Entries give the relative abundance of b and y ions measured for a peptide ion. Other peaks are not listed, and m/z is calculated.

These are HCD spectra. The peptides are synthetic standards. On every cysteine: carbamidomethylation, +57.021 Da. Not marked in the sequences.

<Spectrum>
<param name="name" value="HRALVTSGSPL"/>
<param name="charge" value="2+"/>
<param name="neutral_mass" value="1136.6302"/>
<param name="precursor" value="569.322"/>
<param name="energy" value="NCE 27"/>
<mzs>132.102 229.155 294.167 316.187 411.733 455.249 478.288 503.775 561.288 577.357 678.405 765.437 822.458 909.490</mzs>
<intensities>2 100 2 5 4 13 3 7 3 8 3 3 7 56</intensities>
<annotation>"y1" "y2" "b2" "y3" "b8^2+" "b9^2+" "b4" "b10^2+" "y6" "b5" "b6" "b7" "b8" "b9"</annotation>
</Spectrum>

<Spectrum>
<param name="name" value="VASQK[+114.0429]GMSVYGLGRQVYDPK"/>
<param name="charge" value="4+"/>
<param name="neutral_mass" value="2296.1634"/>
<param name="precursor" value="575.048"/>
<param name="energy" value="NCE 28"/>
<mzs>147.113 171.113 244.166 258.145 386.203 452.221 501.755 538.298 557.284 566.809 583.287 628.341 637.996 648.341 685.363 697.875 709.693 733.372 741.391 749.383 806.911 816.403 835.422 903.435 956.491 962.505 1002.504</mzs>
<intensities>6 17 100 2 3 2 2 4 2 25 2 4 4 46 5 13 14 11 29 4 7 4 18 7 8 2 7</intensities>
<annotation>"y1" "b2" "y2" "b3" "b4" "b8^2+" "b9^2+" "y9^2+" "y15^3+" "y10^2+" "b10^2+" "b5" "y16^3+" "y11^2+" "b6" "y12^2+" "y18^3+" "y19^3+" "y13^2+" "y6" "y14^2+" "b7" "y15^2+" "b8" "y16^2+" "y8" "b9"</annotation>
</Spectrum>

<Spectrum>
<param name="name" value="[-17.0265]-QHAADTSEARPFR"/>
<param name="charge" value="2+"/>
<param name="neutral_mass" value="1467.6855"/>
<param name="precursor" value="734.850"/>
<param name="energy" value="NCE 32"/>
<mzs>175.119 249.098 320.135 391.172 419.240 482.254 506.199 539.767 575.286 607.247 610.805 646.378 823.322 862.453 963.501 1050.460 1078.528 1149.565 1294.581</mzs>
<intensities>24 47 34 18 28 100 37 6 2 6 8 18 7 3 17 15 3 3 7</intensities>
<annotation>"y1" "b2" "b3" "b4" "y3" "y8^2+" "b5" "y9^2+" "y10^2+" "b6" "y11^2+" "y5" "b8" "y7" "y8" "b10" "y9" "y10" "b12"</annotation>
</Spectrum>

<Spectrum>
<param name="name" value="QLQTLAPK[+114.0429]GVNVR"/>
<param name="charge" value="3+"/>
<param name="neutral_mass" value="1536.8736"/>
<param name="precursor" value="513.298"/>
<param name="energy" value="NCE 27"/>
<mzs>175.119 242.150 370.208 388.230 393.733 442.259 471.256 477.778 487.299 534.320 544.320 584.340 584.844 648.873 655.377 786.458 883.511 954.548</mzs>
<intensities>2 3 2 3 2 100 2 16 3 1 21 2 2 1 4 4 15 3</intensities>
<annotation>"y1" "b2" "b3" "y3" "y6^2+" "y7^2+" "b4" "y8^2+" "y4" "y9^2+" "y5" "b5" "y10^2+" "y11^2+" "b6" "y6" "y7" "y8"</annotation>
</Spectrum>

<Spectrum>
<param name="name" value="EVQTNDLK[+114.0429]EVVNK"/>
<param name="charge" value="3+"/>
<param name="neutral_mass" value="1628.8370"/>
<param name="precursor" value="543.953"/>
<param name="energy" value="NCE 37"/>
<mzs>147.113 229.118 261.156 357.177 360.224 415.740 459.293 472.282 529.796 586.817 588.335 685.352 830.473 943.557 1058.584 1172.627</mzs>
<intensities>42 23 100 7 55 9 38 6 6 3 71 3 31 12 8 3</intensities>
<annotation>"y1" "b2" "y2" "b3" "y3" "y6^2+" "y4" "y7^2+" "y8^2+" "y9^2+" "y5" "b11^2+" "y6" "y7" "y8" "y9"</annotation>
</Spectrum>

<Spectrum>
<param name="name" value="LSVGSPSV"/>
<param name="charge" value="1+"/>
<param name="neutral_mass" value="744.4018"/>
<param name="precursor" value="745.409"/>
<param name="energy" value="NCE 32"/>
<mzs>201.123 205.118 302.171 357.213 389.203 444.245 446.225 545.293</mzs>
<intensities>5 9 100 2 10 4 3 5</intensities>
<annotation>"b2" "y2" "y3" "b4" "y4" "b5" "y5" "y6"</annotation>
</Spectrum>

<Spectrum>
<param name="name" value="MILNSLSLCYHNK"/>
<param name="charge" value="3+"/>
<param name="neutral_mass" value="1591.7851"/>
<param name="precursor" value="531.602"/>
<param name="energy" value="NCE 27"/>
<mzs>147.113 245.132 261.156 358.216 361.158 398.215 461.216 517.758 559.291 561.278 618.296 666.826 674.838 721.309 731.380 834.393 921.425 1034.509 1121.541 1235.584</mzs>
<intensities>8 28 10 3 3 7 4 3 3 22 29 6 100 14 24 12 28 6 12 3</intensities>
<annotation>"y1" "b2" "y2" "b3" "y5^2+" "y3" "y7^2+" "y8^2+" "b5" "y4" "y10^2+" "b11^2+" "y11^2+" "y5" "y12^2+" "y6" "y7" "y8" "y9" "y10"</annotation>
</Spectrum>

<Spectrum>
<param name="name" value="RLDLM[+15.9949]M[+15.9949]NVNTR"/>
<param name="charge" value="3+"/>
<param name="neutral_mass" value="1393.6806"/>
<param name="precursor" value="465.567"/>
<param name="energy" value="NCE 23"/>
<mzs>175.119 270.192 276.167 323.173 375.682 385.219 390.210 396.691 449.199 453.712 489.278 498.303 503.246 505.742 560.268 603.321 645.339 750.356 792.374 906.417</mzs>
<intensities>5 4 14 54 23 25 100 25 9 29 43 66 30 7 12 41 57 30 11 16</intensities>
<annotation>"y1" "b2" "y2" "b5^2+" "y6^2+" "b3" "y3" "b6^2+" "y7^2+" "b7^2+" "y4" "b4" "b8^2+" "y8^2+" "b9^2+" "y5" "b5" "y6" "b6" "b7"</annotation>
</Spectrum>

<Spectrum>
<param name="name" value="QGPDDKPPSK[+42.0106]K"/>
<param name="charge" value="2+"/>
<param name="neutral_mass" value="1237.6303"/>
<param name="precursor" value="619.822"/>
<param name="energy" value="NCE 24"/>
<mzs>147.113 186.087 317.218 398.167 421.243 501.303 513.194 527.282 546.770 555.793 598.356 641.289 726.451 841.478 1053.557 1092.532</mzs>
<intensities>14 4 6 3 18 7 12 52 13 25 100 6 39 23 18 4</intensities>
<annotation>"y1" "b2" "y2" "b4" "y7^2+" "y4" "b5" "y9^2+" "b10^2+" "y10^2+" "y5" "b6" "y6" "y7" "y9" "b10"</annotation>
</Spectrum>

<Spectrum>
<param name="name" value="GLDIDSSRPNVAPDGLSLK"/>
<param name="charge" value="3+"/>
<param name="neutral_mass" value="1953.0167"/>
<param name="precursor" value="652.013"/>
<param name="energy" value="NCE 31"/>
<mzs>147.113 171.113 260.197 286.140 347.229 365.211 399.224 460.313 517.334 528.259 555.811 632.361 633.862 677.378 720.894 729.414 778.407 800.451 834.949 844.416 892.463 941.469 1055.512 1110.615 1437.697</mzs>
<intensities>11 35 8 50 11 4 2 1 19 1 2 2 2 8 41 27 100 7 35 2 63 2 9 5 2</intensities>
<annotation>"y1" "b2" "y2" "b3" "y3" "y7^2+" "b4" "y4" "y5" "b10^2+" "y11^2+" "y6" "y12^2+" "y13^2+" "y14^2+" "y7" "y15^2+" "y8" "y16^2+" "b8" "y17^2+" "b9" "b10" "y11" "b14"</annotation>
</Spectrum>